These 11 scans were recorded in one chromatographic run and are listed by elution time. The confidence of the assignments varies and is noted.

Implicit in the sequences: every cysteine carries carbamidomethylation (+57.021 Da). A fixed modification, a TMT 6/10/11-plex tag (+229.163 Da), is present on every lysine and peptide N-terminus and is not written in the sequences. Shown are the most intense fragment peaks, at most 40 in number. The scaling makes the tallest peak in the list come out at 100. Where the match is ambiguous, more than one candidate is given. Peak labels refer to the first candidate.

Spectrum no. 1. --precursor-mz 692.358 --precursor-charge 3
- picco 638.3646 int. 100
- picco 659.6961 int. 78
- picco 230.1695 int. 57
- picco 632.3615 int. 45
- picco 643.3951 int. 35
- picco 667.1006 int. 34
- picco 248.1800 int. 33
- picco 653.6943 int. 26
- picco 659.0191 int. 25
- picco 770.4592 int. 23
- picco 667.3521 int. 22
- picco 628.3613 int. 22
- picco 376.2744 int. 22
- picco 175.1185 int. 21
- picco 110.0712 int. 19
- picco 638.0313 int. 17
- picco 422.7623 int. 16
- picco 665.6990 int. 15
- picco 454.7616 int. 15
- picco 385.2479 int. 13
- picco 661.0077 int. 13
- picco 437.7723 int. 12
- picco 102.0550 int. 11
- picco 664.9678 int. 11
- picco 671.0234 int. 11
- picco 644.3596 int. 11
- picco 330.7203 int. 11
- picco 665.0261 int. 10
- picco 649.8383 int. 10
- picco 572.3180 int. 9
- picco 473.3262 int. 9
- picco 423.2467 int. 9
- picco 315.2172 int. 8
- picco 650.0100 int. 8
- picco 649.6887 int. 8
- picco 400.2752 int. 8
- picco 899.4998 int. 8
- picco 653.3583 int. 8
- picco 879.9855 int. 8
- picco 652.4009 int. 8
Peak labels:
- 175.1185: y1
- 454.7616: y6++
- 400.2752: b2
- 770.4592: b6
- 899.4998: b7
- 422.7623: y6-CH4SO++
- 659.6961: precursor-H3PO4+++
- 671.0234: precursor-CH4SO+++
- 102.0550: imm E
- 230.1695: cleaved tag
Hits:
* GILAADES(+79.97)TGTM(+15.99)AKR - tentative
* GILAADEST(+79.97)GTM(+15.99)AKR - speculative
* GILAADESTGT(+79.97)M(+15.99)AKR - speculative
Observed mass: 2074.052 Da

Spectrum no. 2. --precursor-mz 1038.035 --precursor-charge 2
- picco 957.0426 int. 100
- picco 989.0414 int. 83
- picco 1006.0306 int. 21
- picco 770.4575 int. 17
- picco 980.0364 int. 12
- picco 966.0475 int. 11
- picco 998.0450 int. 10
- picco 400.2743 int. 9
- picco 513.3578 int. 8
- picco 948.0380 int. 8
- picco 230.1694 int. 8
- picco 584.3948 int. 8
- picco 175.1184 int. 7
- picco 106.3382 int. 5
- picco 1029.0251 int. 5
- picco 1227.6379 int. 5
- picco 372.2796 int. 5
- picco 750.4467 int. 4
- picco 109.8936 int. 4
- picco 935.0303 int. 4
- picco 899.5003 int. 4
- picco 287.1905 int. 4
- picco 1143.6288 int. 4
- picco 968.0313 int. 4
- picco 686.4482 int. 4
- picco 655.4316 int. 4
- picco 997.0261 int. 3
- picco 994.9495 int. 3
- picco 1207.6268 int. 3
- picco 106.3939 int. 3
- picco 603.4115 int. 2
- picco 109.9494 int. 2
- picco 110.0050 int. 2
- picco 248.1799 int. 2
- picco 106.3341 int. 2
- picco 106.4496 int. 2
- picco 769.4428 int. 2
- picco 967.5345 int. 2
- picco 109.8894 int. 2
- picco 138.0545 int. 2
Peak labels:
- 175.1184: y1
- 603.4115: y3
- 750.4467: y4
- 287.1905: b1
- 400.2743: b2
- 513.3578: b3
- 584.3948: b4
- 655.4316: b5
- 770.4575: b6
- 899.5003: b7
- 686.4482: y4-CH4SO
- 1207.6268: y9-H3PO4
- 1227.6379: b11-H3PO4
- 372.2796: a2
- 989.0414: precursor-H3PO4++
- 1006.0306: precursor-CH4SO++
- 1029.0251: precursor-H2O++
- 230.1694: cleaved tag
Hits:
* GILAADES(+79.97)TGTM(+15.99)AKR - tentative
* GILAADEST(+79.97)GTM(+15.99)AKR - speculative
* GILAADESTGT(+79.97)M(+15.99)AKR - speculative
Observed mass: 2074.055 Da

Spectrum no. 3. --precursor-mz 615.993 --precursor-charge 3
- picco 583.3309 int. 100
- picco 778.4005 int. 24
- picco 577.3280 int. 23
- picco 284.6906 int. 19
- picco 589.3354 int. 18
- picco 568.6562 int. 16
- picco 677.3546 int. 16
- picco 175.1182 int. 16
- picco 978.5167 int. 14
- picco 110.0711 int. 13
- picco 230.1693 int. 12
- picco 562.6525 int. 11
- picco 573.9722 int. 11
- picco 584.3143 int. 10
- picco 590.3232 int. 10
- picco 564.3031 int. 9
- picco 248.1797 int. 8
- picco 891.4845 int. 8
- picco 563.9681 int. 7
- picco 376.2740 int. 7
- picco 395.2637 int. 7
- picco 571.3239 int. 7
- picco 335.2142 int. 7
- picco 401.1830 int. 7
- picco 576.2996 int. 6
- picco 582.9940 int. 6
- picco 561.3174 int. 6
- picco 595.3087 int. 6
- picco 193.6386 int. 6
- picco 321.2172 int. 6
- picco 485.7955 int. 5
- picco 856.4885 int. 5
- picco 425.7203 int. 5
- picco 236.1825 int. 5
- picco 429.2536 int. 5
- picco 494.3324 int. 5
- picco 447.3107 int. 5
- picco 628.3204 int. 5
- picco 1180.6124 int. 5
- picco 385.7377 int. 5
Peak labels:
- 175.1182: y1
- 590.3232: y5
- 677.3546: y6
- 778.4005: y7
- 891.4845: y8
- 978.5167: y9
- 1180.6124: y11
- 193.6386: b1++
- 284.6906: b3-H3PO4++
- 335.2142: b4-H3PO4++
- 385.7377: b5-H3PO4++
- 425.7203: b5-H2O++
- 429.2536: b6-H3PO4++
- 485.7955: b7-H3PO4++
- 576.2996: b8-H2O++
- 583.3309: precursor-H3PO4+++
- 230.1693: cleaved tag
Hits:
* RLS(+79.97)TTSLTSSQSLR - firm
Formula: C70[13C]4H134N22[15N]O29P
Monoisotopic mass: 1844.9560 Da
Observed mass: 1844.957 Da

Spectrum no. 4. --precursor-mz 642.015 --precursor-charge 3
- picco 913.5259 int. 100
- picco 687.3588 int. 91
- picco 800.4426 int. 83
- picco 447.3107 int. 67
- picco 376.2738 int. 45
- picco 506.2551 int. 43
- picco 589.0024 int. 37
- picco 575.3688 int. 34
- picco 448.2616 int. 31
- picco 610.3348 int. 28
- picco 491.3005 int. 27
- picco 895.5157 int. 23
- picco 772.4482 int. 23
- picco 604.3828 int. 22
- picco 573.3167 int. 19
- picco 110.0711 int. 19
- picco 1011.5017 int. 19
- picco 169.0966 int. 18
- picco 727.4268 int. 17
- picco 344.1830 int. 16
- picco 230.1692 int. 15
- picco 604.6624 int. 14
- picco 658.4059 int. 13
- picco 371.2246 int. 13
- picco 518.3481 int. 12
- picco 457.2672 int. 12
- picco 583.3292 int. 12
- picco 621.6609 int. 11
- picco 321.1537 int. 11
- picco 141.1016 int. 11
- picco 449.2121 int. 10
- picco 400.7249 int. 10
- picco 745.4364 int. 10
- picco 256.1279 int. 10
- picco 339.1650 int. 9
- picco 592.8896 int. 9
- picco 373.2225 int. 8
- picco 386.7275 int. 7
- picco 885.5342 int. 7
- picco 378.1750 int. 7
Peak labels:
- 376.2738: y1
- 447.3107: y2
- 518.3481: y3
- 575.3688: y4
- 1011.5017: y8
- 506.2551: y8++
- 573.3167: b4
- 687.3588: b5
- 800.4426: b6
- 913.5259: b7
- 658.4059: y5-H3PO4
- 745.4364: y6-H3PO4
- 373.2225: y6-H3PO4++
- 449.2121: y7-NH3++
- 457.2672: y8-H3PO4++
- 610.3348: y10-H2O++
- 895.5157: b7-H2O
- 772.4482: a6
- 885.5342: a7
- 141.1016: int(PA-CO)
- 169.0966: int(PA)
- 256.1279: int(PAS)
- 230.1692: cleaved tag
Hits:
* GASQNIIPAST(+79.97)GAAK - fair
* GASQNIIPAS(+79.97)TGAAK - speculative
Observed mass: 1923.023 Da

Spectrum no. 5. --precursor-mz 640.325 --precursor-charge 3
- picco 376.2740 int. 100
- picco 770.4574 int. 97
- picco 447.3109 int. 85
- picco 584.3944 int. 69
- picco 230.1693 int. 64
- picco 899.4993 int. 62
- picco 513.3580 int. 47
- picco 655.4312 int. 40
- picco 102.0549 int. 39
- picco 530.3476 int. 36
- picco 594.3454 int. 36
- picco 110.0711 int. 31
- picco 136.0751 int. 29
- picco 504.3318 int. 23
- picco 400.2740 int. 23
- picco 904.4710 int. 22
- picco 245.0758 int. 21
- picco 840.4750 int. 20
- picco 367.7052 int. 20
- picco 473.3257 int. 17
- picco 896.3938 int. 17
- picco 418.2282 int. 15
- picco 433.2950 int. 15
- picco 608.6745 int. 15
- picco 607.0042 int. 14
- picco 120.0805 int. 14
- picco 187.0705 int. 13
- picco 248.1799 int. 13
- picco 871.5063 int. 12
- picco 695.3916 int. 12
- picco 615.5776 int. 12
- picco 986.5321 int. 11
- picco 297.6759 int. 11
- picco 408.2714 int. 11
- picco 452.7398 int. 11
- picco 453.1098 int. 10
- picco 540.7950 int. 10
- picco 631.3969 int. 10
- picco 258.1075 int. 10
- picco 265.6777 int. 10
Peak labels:
- 376.2740: y1
- 447.3109: y2
- 594.3454: y3
- 297.6759: y3++
- 695.3916: y4
- 400.2740: b2
- 513.3580: b3
- 584.3944: b4
- 655.4312: b5
- 770.4574: b6
- 899.4993: b7
- 986.5321: b8
- 530.3476: y3-CH4SO
- 265.6777: y3-CH4SO++
- 631.3969: y4-CH4SO
- 367.7052: y5-H2O++
- 418.2282: y6-H3PO4++
- 871.5063: a7
- 187.0705: int(AD)
- 245.0758: int(DE)
- 258.1075: int(AAD)
- 102.0549: imm E
- 230.1693: cleaved tag
Hits:
* GILAADEST(+79.97)GTM(+15.99)AK - good
* GILAADESTGT(+79.97)M(+15.99)AK - speculative
Formula: C72[13C]8H138N17[15N]2O30PS
Monoisotopic mass: 1917.9524 Da
Observed mass: 1917.953 Da

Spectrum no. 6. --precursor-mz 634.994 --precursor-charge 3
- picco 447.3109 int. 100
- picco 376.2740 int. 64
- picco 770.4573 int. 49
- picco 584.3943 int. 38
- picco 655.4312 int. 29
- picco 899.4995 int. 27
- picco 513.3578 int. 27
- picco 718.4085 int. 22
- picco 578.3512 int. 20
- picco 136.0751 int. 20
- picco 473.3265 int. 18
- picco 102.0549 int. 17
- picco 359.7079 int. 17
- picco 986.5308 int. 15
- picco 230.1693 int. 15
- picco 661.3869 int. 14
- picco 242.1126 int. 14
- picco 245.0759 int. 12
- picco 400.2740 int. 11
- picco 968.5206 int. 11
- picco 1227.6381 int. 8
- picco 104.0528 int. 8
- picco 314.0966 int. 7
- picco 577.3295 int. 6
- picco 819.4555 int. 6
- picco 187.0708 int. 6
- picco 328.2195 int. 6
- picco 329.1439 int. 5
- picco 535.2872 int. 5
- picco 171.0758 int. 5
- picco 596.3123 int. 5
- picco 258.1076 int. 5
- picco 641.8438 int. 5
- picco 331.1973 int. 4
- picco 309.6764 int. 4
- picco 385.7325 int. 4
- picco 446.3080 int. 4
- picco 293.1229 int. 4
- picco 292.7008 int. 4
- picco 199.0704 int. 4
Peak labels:
- 376.2740: y1
- 447.3109: y2
- 578.3512: y3
- 400.2740: b2
- 513.3578: b3
- 584.3943: b4
- 655.4312: b5
- 770.4573: b6
- 899.4995: b7
- 986.5308: b8
- 661.3869: y4-H3PO4
- 331.1973: y4-H3PO4++
- 718.4085: y5-H3PO4
- 359.7079: y5-H3PO4++
- 819.4555: y6-H3PO4
- 968.5206: b8-H2O
- 1227.6381: b11-H3PO4
- 187.0708: int(AD)
- 245.0759: int(DE)
- 258.1076: int(AAD)
- 102.0549: imm E
- 104.0528: imm M
- 230.1693: cleaved tag
Hits:
* GILAADESTGT(+79.97)MAK - firm
Formula: C72[13C]8H138N17[15N]2O29PS
Monoisotopic mass: 1901.9575 Da
Observed mass: 1901.960 Da

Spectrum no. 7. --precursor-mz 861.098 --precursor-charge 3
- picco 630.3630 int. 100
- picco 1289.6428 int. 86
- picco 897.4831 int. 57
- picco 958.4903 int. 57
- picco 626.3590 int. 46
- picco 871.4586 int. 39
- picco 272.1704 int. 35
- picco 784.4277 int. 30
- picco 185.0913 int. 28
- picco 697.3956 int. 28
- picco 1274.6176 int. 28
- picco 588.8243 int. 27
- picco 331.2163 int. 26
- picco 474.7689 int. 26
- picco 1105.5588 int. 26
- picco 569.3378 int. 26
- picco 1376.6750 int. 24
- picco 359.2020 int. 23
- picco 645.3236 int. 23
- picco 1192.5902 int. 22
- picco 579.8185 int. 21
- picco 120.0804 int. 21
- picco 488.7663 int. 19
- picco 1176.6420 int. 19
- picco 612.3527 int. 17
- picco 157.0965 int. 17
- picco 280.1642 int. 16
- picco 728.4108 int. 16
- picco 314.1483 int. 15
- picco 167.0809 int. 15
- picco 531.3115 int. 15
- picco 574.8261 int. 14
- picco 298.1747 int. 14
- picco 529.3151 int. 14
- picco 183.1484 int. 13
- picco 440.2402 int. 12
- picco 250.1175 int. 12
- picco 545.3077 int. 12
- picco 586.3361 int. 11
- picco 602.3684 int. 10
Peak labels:
- 272.1704: y2
- 359.2020: y3
- 569.3378: y5
- 626.3590: y6
- 697.3956: y7
- 784.4277: y8
- 871.4586: y9
- 958.4903: y10
- 1105.5588: y11
- 1192.5902: y12
- 1289.6428: y13
- 645.3236: y13++
- 1376.6750: y14
- 331.2163: b1
- 529.3151: b3
- 630.3630: b4
- 612.3527: b4-H2O
- 897.4831: b7-H3PO4
- 1274.6176: b10-H2O
- 602.3684: a4
- 157.0965: int(SP-CO)
- 167.0809: int(SP-H2O)
- 185.0913: int(SP)
- 280.1642: int(PLS-H2O)
- 298.1747: int(PLS)
- 120.0804: imm F
Hits:
* TPTTPTS(+79.97)PLSPSFSSSAGPLSPR - fair
* TPTTPT(+79.97)SPLSPSFSSSAGPLSPR - speculative
Observed mass: 2580.272 Da

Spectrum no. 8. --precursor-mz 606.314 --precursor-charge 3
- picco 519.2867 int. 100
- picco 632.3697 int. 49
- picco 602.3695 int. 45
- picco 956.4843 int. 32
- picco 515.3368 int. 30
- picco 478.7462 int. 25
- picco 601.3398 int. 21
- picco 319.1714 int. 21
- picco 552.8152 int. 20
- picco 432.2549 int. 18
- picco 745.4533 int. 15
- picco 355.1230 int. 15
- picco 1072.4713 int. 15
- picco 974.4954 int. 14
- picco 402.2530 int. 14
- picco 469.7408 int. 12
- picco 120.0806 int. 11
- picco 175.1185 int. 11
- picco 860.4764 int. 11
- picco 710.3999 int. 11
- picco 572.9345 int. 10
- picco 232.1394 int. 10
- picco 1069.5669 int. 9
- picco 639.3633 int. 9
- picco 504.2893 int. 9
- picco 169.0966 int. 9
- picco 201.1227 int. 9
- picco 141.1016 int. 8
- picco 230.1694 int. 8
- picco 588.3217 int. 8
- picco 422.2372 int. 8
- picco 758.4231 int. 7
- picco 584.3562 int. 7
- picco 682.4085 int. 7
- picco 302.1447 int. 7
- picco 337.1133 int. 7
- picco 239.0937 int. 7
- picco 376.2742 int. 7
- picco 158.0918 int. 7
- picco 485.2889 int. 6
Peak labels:
- 175.1185: y1
- 232.1394: y2
- 319.1714: y3
- 432.2549: y4
- 519.2867: y5
- 632.3697: y6
- 745.4533: y7
- 860.4764: y8
- 402.2530: b2
- 515.3368: b3
- 602.3695: b4
- 1072.4713: b8
- 158.0918: y1-NH3
- 302.1447: y3-NH3
- 584.3562: b4-H2O
- 758.4231: b6-H3PO4
- 974.4954: b8-H3PO4
- 201.1227: int(LS)
- 230.1694: cleaved tag
Hits:
* TALSSS(+79.97)TDLLSLSGR - tentative
* TALSS(+79.97)STDLLSLSGR - speculative
* TALSSST(+79.97)DLLSLSGR - speculative
Observed mass: 1815.920 Da

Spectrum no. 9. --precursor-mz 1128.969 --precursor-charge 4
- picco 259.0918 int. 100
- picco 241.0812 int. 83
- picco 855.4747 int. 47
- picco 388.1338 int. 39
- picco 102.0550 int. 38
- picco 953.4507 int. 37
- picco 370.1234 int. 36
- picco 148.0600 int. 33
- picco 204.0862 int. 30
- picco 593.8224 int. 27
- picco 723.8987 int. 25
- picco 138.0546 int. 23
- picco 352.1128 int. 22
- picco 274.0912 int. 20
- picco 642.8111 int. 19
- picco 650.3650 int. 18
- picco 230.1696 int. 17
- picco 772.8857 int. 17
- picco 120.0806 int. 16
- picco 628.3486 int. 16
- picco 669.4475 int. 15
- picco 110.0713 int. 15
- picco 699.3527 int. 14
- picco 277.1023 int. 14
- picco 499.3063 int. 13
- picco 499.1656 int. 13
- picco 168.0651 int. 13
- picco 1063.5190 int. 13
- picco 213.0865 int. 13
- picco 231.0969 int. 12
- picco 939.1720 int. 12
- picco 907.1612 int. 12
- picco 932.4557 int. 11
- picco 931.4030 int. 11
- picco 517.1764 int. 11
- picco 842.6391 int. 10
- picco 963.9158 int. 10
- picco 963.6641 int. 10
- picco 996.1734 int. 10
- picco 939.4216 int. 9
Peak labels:
- 148.0600: y1
- 277.1023: y2
- 953.4507: b6
- 642.8111: b9++
- 699.3527: b10++
- 772.8857: b11++
- 259.0918: y2-H2O
- 388.1338: y3-H2O
- 517.1764: y4-H2O
- 499.3063: b3-H3PO4
- 628.3486: b4-H3PO4
- 855.4747: b6-H3PO4
- 593.8224: b9-H3PO4++
- 650.3650: b10-H3PO4++
- 723.8987: b11-H3PO4++
- 102.0550: imm E
- 110.0713: imm H
- 120.0806: imm F
- 230.1696: cleaved tag
Hits:
* SIS(+79.97)EINPPHLFPQTPQEITHCHDEDDDEEEEEEEE - tentative
* S(+79.97)ISEINPPHLFPQTPQEITHCHDEDDDEEEEEEEE - speculative
Observed mass: 4511.847 Da

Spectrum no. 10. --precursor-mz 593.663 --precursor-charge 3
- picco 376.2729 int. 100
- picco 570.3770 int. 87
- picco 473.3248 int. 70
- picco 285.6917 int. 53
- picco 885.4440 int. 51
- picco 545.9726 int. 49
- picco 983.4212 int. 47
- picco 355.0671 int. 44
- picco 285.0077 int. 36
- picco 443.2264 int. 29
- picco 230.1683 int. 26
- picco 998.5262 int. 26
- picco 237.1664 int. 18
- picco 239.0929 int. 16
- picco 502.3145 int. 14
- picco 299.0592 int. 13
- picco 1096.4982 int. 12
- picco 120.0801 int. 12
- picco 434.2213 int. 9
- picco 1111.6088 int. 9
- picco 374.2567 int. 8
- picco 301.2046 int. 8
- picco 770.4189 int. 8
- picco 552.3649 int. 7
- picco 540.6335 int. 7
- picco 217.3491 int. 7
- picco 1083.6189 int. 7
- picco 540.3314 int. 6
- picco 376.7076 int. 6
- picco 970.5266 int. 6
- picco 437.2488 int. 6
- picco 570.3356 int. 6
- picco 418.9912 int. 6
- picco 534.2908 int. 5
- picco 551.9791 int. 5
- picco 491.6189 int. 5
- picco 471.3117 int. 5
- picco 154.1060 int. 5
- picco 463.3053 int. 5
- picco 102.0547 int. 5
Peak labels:
- 376.2729: y1
- 473.3248: y2
- 237.1664: y2++
- 570.3770: y3
- 285.6917: y3++
- 301.2046: b1
- 471.3117: b3
- 983.4212: b7
- 1096.4982: b8
- 552.3649: y3-H2O
- 540.3314: b4-H3PO4
- 770.4189: b6-H3PO4
- 885.4440: b7-H3PO4
- 998.5262: b8-H3PO4
- 1111.6088: b9-H3PO4
- 102.0547: imm E
- 230.1683: cleaved tag
Hits:
* AGLS(+79.97)TEDLLPPK - good
* AGLST(+79.97)EDLLPPK - speculative
Formula: C71[13C]8H134N15[15N]2O26P
Monoisotopic mass: 1777.9633 Da
Observed mass: 1777.967 Da

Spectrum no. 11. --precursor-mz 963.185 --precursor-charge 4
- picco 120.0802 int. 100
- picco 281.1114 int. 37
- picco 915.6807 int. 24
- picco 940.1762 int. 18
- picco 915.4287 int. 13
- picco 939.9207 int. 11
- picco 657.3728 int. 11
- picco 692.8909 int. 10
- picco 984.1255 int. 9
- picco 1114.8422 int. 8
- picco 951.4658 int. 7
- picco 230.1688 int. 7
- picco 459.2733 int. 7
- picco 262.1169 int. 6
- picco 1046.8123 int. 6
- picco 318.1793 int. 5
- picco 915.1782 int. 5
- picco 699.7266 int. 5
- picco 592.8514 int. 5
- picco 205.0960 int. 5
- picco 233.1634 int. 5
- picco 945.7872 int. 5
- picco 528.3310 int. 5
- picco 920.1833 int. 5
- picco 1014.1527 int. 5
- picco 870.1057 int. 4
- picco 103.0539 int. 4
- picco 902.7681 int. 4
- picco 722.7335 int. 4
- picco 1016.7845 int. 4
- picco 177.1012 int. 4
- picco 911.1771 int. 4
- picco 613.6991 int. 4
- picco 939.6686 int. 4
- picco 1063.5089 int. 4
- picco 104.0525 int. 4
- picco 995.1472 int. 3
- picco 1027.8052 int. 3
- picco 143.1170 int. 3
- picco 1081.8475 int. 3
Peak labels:
- 281.1114: y2
- 459.2733: b3
- 528.3310: b7++
- 592.8514: b8++
- 657.3728: b9++
- 692.8909: b10++
- 613.6991: b12+++
- 699.7266: b14+++
- 1016.7845: b21+++
- 177.1012: int(GF-CO)
- 205.0960: int(GF)
- 262.1169: int(GFG)
- 318.1793: int(FGL)
- 104.0525: imm M
- 120.0802: imm F
- 230.1688: cleaved tag
Hits:
* SAAPAAKEEAPKEES(+79.97)EES(+79.97)DEDM(+15.99)GFGLFD - good
Formula: C150[13C]12H250N33[15N]3O65P2S
Monoisotopic mass: 3848.6873 Da
Observed mass: 3848.711 Da

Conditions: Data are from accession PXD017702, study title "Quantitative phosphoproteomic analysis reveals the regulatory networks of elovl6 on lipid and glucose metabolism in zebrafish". In terms of species, the sample is from Danio rerio. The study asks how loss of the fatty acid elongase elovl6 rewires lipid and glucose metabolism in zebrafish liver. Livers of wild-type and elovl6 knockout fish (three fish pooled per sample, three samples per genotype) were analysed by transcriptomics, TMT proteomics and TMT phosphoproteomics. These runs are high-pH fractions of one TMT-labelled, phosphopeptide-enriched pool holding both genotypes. Sample conditions: material: liver; extract: IMAC phosphopeptide enrichment; tmt mix: wild type and elovl6 knockout livers. Digestion protease: trypsin. The peptide ions were fragmented by HCD; the mass spectrometer was Q Exactive Plus.